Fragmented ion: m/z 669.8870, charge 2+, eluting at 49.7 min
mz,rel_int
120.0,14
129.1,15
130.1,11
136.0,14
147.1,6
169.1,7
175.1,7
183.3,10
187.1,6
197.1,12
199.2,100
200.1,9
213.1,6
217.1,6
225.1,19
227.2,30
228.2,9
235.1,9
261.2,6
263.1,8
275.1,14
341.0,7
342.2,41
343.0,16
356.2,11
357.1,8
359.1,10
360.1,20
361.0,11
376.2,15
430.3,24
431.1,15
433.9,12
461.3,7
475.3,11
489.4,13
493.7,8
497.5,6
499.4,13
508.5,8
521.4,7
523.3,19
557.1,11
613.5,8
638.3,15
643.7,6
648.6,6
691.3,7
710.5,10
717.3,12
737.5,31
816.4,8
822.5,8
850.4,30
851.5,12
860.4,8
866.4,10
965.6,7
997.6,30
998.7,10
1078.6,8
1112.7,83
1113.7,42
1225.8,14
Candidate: IIDFLVDTFKK
Assignment confidence: 0.98
Modified residues: none
Intensity explained: 58%
Bond coverage: 9 of 10
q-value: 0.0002
Taxon: Ruminiclostridium cellulolyticum
Ions assigned:
mz,ion
199.2,a2
1112.7,y9
1113.7,y9 M+1
342.2,b3
737.5,y6
850.4,y7
997.6,y8
227.2,b2
523.3,y4
638.3,y5
129.1,y1-H2O
120.0,F immonium
1225.8,y10
275.1,y2
499.4,y8²⁺
489.4,b4
851.5,y7 M+1
557.1,y9²⁺
998.7,y8 M+1
816.4,b7
613.5,y10²⁺
461.3,a4
147.1,y1

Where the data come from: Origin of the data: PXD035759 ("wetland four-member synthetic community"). Recorded for this sample: organism: Ruminiclostridium cellulolyticum + Desulfovibrio vulgaris + Methanospirillum hungatei + Methanosaeta concilii; strain: H10 + Hildenborough + JF-1 + GP6; material: cells (quad-culture cell pellet); medium: modified VM medium with 10 g/L cellulose. The peptides come from proteins digested with trypsin. Spectra from LTQ Orbitrap Elite, fragmentation method HCD. Low-resolution MS/MS; allow 0.5 m/z on fragment masses.